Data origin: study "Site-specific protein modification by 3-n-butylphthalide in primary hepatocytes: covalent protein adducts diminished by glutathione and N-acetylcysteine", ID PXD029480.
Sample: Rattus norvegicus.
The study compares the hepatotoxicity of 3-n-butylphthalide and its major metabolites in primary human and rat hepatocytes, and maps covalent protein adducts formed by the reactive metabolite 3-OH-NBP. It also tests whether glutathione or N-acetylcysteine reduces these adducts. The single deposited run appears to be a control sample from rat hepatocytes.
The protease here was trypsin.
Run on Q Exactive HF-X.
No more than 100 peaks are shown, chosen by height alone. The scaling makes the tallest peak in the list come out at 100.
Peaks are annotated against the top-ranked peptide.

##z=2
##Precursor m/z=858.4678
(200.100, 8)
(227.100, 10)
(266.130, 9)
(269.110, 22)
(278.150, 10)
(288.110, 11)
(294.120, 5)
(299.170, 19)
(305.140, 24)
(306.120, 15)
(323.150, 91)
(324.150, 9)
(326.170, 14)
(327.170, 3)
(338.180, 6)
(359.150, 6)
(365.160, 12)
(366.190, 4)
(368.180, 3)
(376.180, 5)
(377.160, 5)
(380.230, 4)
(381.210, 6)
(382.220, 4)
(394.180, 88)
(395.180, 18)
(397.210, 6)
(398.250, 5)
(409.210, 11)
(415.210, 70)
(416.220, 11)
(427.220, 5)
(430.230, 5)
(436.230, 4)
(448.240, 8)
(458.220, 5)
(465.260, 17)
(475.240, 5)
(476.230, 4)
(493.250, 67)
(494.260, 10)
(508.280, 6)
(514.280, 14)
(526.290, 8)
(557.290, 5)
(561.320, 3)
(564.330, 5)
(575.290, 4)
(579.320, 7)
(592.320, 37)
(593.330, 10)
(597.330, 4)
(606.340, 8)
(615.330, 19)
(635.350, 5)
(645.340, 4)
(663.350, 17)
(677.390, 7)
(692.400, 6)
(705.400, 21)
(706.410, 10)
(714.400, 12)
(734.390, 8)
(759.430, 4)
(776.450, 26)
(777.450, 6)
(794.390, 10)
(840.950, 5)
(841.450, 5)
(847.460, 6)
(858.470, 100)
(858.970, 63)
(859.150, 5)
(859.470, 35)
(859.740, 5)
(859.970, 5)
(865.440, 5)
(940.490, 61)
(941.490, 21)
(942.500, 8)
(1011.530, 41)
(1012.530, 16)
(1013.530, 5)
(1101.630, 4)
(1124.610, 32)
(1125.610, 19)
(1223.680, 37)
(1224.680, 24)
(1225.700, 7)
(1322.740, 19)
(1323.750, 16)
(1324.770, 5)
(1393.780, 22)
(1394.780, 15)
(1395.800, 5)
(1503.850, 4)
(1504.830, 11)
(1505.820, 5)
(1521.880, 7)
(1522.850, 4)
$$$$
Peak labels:
y2: 278.150
y3: 415.210
y4: 514.280
y5: 615.330
y6: 714.400
y8: 940.490
y9: 1011.530
y10: 1124.610
y11: 1223.680
y12: 1322.740
y13: 1393.780
b3: 323.150
b4: 394.180
b5: 493.250
b6: 592.320
b7: 705.400
b8: 776.450
y14-H2O: 1503.850
y14-NH3: 1504.830
b3-H2O: 305.140
b3-NH3: 306.120
b4-H2O: 376.180
b4-NH3: 377.160
b5-H2O: 475.240
b5-NH3: 476.230
b6-NH3: 575.290
a4: 366.190
prec++: 858.470
int. PE: 227.100
int. QAV: 299.170
int. PEV: 326.170
int. TVH: 338.180
int. APEV: 397.210
int. PEVT: 427.220
int. HQAV: 436.230
int. PEVTV: 526.290
b3 iso1: 324.150
int. PEV iso1: 327.170
b4 iso1: 395.180
b7 iso1: 706.410
b8 iso1: 777.450
prec++ iso1: 858.970
prec++ iso2: 859.470
prec++ iso3: 859.970
y8 iso1: 941.490
y8 iso2: 942.500
y9 iso1: 1012.530
y9 iso2: 1013.530
y10 iso1: 1125.610
y11 iso1: 1224.680
y12 iso1: 1323.750
y13 iso1: 1394.780
Top hit: GHQAVVLAPEVTVHMK (near certain, 99%)
Chemical formula: C76H126N22O21S | Theoretical neutral mass: 1714.9189 Da | Error: +1.3 ppm | Matched intensity: 78% | From protein: UDP-glucuronosyltransferase 1-2 (Ugt1a2, P20720) | Position in protein: 54-69 | Organism: Rattus norvegicus | Observed mass: 1714.921 Da | Residues whose order the peaks leave open: G1-Q3, P9-E10, M15-K16